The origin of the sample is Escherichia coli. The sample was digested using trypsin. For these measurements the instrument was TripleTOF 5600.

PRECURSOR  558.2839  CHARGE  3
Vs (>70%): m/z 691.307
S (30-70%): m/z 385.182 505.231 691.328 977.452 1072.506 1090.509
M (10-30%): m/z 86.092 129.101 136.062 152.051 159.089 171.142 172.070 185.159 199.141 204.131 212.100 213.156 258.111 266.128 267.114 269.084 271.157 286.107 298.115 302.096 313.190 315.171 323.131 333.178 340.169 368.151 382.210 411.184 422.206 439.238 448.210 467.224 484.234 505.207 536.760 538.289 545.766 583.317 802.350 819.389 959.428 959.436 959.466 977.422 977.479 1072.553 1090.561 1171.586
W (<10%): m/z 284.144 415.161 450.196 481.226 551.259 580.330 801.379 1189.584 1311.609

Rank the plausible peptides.
1. GNNVVVLGTQWGDEGK | 99%

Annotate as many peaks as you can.
691.307 = y_6, 505.231 = y_5, 385.182 = b_4, 1090.509 = y_10, 1072.506 = y_10-H2O, 159.089 = Imm-W, 977.422 = y_9, 129.101 = y_1-H2O, 802.350 = y_7-NH3, 302.096 = int GDE, 269.084 = b_3-NH3, 315.171 = y_3-H2O, 467.224 = b_5-NH3, 545.766 = y_10++, 959.428 = y_9-H2O, 368.151 = b_4-NH3, 583.317 = b_6, 172.070 = b_2, 536.760 = y_10-H2O++, 1171.586 = y_11-H2O, 204.131 = y_2, 333.178 = y_3, 448.210 = y_4, 1189.584 = y_11

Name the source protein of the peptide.
Adenylosuccinate synthetase (purA, P0A7D6), residues 2 to 17.